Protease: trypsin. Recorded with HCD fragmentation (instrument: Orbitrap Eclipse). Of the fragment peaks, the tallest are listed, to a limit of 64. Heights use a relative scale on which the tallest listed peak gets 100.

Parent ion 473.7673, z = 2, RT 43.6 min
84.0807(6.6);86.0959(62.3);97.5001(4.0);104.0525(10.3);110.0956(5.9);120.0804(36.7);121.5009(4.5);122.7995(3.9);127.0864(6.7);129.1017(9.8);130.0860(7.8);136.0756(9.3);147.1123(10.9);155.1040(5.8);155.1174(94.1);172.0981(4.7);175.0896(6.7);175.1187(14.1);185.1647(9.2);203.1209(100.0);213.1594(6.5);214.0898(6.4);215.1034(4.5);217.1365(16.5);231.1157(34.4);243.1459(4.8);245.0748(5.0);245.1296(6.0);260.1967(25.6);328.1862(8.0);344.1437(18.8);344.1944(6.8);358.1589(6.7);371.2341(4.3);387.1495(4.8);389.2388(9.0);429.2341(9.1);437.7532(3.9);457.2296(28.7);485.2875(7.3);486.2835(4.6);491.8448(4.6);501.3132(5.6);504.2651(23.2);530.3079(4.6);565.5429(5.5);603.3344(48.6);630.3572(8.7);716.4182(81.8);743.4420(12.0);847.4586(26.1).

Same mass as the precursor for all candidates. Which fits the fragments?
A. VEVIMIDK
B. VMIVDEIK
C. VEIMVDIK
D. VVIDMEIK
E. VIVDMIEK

VMIVDEIK, candidate B. A count of matched b and y ions gives 3 for A, 8 for B, 3 for C, 4 for D and 4 for E.

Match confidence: 99%
Identified fragments: 147.1123 y_1; 260.1967 y_2; 389.2388 y_3; 504.2651 y_4; 603.3344 y_5; 716.4182 y_6; 847.4586 y_7; 231.1157 b_2; 129.1017 y_1-H2O; 130.0860 y_1-NH3; 203.1209 a_2; 185.1647 internal IV-CO; 213.1594 internal IV; 215.1034 internal VD; 217.1365 internal MI-CO; 245.0748 internal DE; 245.1296 internal MI; 328.1862 internal IVD; 344.1437 internal VDE; 358.1589 internal DEI; 457.2296 internal IVDE; 84.0807 immonium K-NH3; 86.0959 immonium L/I; 104.0525 immonium M